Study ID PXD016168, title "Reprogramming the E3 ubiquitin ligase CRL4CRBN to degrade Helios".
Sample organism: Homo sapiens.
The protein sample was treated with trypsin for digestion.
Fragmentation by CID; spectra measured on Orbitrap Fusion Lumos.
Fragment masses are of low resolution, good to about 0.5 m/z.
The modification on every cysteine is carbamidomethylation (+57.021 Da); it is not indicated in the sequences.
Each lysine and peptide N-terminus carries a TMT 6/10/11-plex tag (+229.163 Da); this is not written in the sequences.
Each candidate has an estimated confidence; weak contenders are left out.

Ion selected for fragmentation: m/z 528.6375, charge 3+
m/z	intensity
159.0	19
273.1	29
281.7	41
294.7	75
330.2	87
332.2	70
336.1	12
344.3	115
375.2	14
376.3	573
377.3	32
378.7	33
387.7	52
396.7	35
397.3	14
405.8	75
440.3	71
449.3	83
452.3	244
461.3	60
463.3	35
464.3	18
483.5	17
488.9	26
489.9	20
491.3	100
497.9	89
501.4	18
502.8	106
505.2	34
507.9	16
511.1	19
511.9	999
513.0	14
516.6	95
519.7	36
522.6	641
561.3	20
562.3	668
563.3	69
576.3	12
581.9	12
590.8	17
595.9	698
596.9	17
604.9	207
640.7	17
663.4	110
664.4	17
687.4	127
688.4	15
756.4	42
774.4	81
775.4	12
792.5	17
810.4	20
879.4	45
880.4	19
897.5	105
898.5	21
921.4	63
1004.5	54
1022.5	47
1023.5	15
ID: FNPVSFTWK
Match confidence: high
Molecular formula: C72[13C]8H116N14[15N]2O17
Calculated monoisotopic mass: 1582.8913 Da
Precursor error: -0.4 ppm
Share of listed intensity explained: 77%
Bond coverage: 6 of 8
From protein: Kelch domain-containing protein 3 (KLHDC3, Q9BQ90)
Position in protein: 271-279
Species: Homo sapiens
Neutral mass: 1582.891 Da
Order not fixed by the main ion series: F1-N2, P3-V4
Peak assignments:
159.0	19	?
273.1	29	?
281.7	41	y2^2
294.7	75	?
330.2	87	?
332.2	70	y3^2
336.1	12	?
344.3	115	b4^2
375.2	14	?
376.3	573	y1
377.3	32	?
378.7	33	b5-H2O^2
387.7	52	b5^2
396.7	35	y4-H2O^2
397.3	14	?
405.8	75	y4^2
440.3	71	y5-H2O^2
449.3	83	y5^2
452.3	244	b6-H2O^2
461.3	60	b6^2
463.3	35	a2
464.3	18	?
483.5	17	?
488.9	26	?
489.9	20	?
491.3	100	b2
497.9	89	?
501.4	18	?
502.8	106	b7-H2O^2
505.2	34	?
507.9	16	?
511.1	19	?
511.9	999	b7^2
513.0	14	?
516.6	95	?
519.7	36	?
522.6	641	precursor-H2O^3
561.3	20	?
562.3	668	y2
563.3	69	y2+i
576.3	12	?
581.9	12	?
590.8	17	?
595.9	698	?
596.9	17	?
604.9	207	b8^2
640.7	17	?
663.4	110	y3
664.4	17	y3+i
687.4	127	b4
688.4	15	b4+i
756.4	42	b5-H2O
774.4	81	b5
775.4	12	b5+i
792.5	17	?
810.4	20	y4
879.4	45	y5-H2O
880.4	19	y5-H2O+i
897.5	105	y5
898.5	21	y5+i
921.4	63	b6
1004.5	54	b7-H2O
1022.5	47	b7
1023.5	15	b7+i